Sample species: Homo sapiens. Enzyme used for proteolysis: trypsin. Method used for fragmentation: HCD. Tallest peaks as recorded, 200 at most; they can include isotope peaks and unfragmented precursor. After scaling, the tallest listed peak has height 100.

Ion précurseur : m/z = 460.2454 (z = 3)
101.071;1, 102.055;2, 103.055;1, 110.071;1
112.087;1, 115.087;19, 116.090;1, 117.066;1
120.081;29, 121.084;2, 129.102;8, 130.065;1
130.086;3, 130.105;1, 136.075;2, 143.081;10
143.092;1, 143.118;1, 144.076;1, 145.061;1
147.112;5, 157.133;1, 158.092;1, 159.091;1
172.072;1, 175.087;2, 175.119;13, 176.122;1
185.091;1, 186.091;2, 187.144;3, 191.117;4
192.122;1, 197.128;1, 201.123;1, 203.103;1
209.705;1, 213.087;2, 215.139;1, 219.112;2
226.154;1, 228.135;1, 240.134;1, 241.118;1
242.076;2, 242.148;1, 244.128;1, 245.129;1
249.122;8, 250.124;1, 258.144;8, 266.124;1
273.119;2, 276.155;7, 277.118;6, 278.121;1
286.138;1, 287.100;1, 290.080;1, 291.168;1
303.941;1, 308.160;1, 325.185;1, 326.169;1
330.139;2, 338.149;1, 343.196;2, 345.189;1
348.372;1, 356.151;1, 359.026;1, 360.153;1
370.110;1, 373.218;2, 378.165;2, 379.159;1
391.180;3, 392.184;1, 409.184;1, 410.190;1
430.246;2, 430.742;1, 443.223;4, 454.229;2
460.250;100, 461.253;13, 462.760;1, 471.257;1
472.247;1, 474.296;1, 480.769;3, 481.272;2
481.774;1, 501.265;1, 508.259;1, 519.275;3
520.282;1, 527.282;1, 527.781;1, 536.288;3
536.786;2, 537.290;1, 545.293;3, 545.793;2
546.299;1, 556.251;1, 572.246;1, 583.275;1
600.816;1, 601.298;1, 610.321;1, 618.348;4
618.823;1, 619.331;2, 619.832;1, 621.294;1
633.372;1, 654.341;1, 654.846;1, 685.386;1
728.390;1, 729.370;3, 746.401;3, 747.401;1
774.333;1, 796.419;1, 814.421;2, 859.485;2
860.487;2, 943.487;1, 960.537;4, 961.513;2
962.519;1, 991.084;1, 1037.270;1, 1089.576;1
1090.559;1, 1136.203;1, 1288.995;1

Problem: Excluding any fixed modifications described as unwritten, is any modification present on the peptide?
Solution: Nope.

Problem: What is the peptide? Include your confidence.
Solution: AAFETLQVKDEK
Probability correct: 0.99

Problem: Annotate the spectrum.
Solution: 101.07 (immonium Q); 102.06 (immonium E); 115.09 (a(2)); 116.09 (a(2) iso1); 120.08 (immonium F); 121.08 (immonium F iso1); 129.10 (y(1)-H2O); 130.07 (y(2)-NH3++); 130.09 (y(1)-NH3); 130.11 (y(1)-H2O iso1); 143.08 (b(2)); 147.11 (y(1)); 187.14 (internal TL-CO); 191.12 (internal AF-CO); 192.12 (internal AF-CO iso1); 197.13 (internal TL-H2O); 215.14 (internal TL); 219.11 (internal AF); 228.14 (internal QV); 242.15 (internal LQ); 244.13 (internal KD); 249.12 (internal FE-CO); 250.12 (internal FE-CO iso1); 258.14 (y(2)-H2O); 276.16 (y(2)); 277.12 (internal FE); 278.12 (internal FE iso1); 325.19 (internal TLQ-H2O); 343.20 (internal TLQ); 360.15 (internal FET-H2O); 378.17 (internal FET); 391.18 (y(3)); 392.18 (y(3) iso1); 430.25 (y(7)++); 471.26 (internal QVKD); 480.77 (y(8)++); 481.27 (y(8)++ iso1); 481.77 (y(8)++ iso2); 501.27 (y(4)-H2O); 519.28 (y(4)); 520.28 (y(4) iso1); 536.29 (y(9)-H2O++); 536.79 (y(9)-H2O++ iso1); 537.29 (y(9)-H2O++ iso2); 545.29 (y(9)++); 545.79 (y(9)++ iso1); 546.30 (y(9)++ iso2); 618.35 (y(5)); 618.82 (y(10)++); 654.34 (y(11)++); 654.85 (y(11)++ iso1); 728.39 (y(6)-H2O); 729.37 (y(6)-NH3); 746.40 (y(6)); 747.40 (y(6) iso1); 859.49 (y(7)); 860.49 (y(7) iso1); 960.54 (y(8)); 1089.58 (y(9))

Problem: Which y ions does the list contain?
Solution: y1, y2, y3, y4, y5, y6, y7, y8, y9, y10 and y11.

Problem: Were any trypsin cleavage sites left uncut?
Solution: Missed cleavages: 1; C-terminal to K9.

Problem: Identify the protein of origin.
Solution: Dynein regulatory complex subunit 2 (CCDC65, Q8IXS2), residues 242 to 253.

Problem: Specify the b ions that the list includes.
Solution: b2.